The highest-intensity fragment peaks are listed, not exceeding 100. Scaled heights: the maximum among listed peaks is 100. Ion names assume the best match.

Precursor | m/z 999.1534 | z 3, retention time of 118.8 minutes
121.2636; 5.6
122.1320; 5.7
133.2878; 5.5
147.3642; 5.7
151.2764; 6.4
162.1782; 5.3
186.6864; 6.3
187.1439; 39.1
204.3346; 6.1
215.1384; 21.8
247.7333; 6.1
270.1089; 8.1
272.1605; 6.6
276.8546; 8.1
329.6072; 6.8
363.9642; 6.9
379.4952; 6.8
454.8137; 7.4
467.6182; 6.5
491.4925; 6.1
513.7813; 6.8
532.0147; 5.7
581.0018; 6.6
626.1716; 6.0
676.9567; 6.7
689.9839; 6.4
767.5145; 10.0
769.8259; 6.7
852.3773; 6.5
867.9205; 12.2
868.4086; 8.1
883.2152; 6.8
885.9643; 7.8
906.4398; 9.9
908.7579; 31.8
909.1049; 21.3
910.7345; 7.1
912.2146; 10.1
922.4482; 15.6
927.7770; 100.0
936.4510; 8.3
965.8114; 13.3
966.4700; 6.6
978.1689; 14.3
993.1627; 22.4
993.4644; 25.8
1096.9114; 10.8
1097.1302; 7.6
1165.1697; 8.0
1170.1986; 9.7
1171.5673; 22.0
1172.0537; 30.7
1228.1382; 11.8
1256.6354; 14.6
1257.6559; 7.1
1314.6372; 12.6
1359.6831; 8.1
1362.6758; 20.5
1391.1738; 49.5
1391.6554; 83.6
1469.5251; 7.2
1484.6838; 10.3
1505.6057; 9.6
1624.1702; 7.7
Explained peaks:
y24^2+: 1391.1738
a2: 187.1439
precursor-NH3^3+: 993.4644
precursor-H2O^3+: 993.1627
y19^2+: 1171.5673
b2: 215.1384
y23^2+: 1362.6758
y21^2+: 1256.6354
y15^2+: 867.9205
y16^2+: 936.4510
GPD internal: 270.1089
b16^2+: 885.9643
b3: 272.1605
Call: TLGPDGIEK(+100.02)IHPIGELSSEEEEM(+15.99)LQK
How sure: long shot, 35%
Other candidates: none in contention
Observed mass: 2994.438 Da

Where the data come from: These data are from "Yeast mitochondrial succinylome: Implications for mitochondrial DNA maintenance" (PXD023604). Organism: Saccharomyces cerevisiae. Sample details: material: mitochondria (mitoplasts); genotype: wild type; extract: anti-succinyllysine enrichment. enzyme=trypsin. These are HCD spectra acquired on LTQ Orbitrap Elite.